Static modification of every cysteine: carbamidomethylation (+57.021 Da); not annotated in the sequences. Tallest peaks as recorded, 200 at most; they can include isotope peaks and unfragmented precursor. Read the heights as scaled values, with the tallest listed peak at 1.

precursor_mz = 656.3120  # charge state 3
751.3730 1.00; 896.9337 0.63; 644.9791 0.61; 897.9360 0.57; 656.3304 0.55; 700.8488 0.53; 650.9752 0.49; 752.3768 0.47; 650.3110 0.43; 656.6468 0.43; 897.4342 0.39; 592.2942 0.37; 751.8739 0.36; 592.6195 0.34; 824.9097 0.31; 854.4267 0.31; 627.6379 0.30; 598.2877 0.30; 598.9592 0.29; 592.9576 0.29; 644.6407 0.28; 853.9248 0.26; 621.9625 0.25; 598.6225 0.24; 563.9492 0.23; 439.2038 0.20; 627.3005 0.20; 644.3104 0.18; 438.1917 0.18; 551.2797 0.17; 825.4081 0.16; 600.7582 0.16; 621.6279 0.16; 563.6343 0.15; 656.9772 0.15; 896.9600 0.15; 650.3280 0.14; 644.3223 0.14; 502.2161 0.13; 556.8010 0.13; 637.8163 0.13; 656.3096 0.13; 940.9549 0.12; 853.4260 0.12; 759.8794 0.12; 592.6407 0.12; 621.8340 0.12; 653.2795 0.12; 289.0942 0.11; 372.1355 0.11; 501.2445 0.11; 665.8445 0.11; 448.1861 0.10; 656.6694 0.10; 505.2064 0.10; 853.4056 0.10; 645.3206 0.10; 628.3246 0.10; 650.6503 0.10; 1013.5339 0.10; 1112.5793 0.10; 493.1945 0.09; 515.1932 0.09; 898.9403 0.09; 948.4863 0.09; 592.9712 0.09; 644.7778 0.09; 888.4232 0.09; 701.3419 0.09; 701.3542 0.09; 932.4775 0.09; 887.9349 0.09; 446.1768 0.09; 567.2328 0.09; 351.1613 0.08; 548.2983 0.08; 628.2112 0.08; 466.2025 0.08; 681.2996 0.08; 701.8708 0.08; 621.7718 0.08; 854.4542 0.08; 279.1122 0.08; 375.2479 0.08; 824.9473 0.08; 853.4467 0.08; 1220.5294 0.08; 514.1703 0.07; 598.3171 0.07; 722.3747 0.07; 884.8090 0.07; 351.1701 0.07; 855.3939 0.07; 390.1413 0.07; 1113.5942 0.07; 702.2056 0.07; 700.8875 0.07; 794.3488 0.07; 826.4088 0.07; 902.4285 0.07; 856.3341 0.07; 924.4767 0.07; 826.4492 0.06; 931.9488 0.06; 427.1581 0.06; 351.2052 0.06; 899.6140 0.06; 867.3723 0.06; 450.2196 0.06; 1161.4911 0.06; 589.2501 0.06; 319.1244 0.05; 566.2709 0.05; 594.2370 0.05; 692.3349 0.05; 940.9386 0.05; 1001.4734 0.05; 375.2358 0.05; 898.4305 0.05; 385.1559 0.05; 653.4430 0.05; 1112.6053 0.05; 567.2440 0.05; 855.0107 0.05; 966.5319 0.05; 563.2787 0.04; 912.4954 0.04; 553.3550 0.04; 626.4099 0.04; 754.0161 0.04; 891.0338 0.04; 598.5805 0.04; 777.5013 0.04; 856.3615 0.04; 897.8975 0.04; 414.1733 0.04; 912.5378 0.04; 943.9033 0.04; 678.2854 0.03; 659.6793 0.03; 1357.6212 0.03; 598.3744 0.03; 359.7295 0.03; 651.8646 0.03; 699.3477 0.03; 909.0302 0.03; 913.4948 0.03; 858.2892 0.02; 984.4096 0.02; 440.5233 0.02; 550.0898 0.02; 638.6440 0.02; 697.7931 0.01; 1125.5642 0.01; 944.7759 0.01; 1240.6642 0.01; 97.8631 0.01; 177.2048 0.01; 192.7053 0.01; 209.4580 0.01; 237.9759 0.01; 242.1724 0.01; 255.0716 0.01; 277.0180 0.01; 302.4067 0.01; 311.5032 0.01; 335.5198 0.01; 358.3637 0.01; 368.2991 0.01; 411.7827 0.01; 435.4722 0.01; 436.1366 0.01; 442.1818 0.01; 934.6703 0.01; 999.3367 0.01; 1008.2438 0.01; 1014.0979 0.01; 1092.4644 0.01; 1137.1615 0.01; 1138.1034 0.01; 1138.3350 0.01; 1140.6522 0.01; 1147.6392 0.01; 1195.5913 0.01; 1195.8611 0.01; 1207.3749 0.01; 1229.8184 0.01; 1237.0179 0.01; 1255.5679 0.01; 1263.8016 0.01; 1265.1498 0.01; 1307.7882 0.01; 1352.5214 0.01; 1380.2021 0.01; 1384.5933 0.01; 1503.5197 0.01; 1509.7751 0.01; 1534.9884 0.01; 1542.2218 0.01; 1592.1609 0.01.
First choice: SSSGFTCQVTHEGTIVEK (90%)
Mass error: +2.0 ppm | Bonds covered: 10 of 17 | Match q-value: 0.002 | Stretches of unproven order: H11-K18
Fragment matches:
319.1244 b4
448.1861 b5-18
466.2025 b5
548.2983 y10-17(2+)
556.8010 y10(2+)
567.2328 b6
598.2877 y16(3+)
627.3005 y17(3+)
627.6379 y17(3+)+i
650.3110 parent-18(3+)
650.6503 parent-18(3+)+i
656.3096 parent(3+)
692.3349 y12-17(2+)
700.8488 y12(2+)
701.3542 y12(2+)+i
751.3730 y13(2+)
751.8739 y13(2+)+i
752.3768 y13(2+)+2i
824.9097 y14(2+)
825.4081 y14(2+)+i
853.4056 y15(2+)
887.9349 y16-18(2+)
888.4232 y16-17(2+)
896.9337 y16(2+)
897.4342 y16(2+)+i
897.9360 y16(2+)+2i
898.4305 y16(2+)+3i
912.4954 y8
913.4948 y8+i
931.9488 y17-17(2+)
1013.5339 y9
1112.5793 y10
1240.6642 y11

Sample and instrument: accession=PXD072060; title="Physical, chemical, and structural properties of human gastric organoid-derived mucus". The study's record names Homo sapiens and Sus scrofa domesticus. Protease used: trypsin. Instrument | Bruker Daltonics timsTOF series.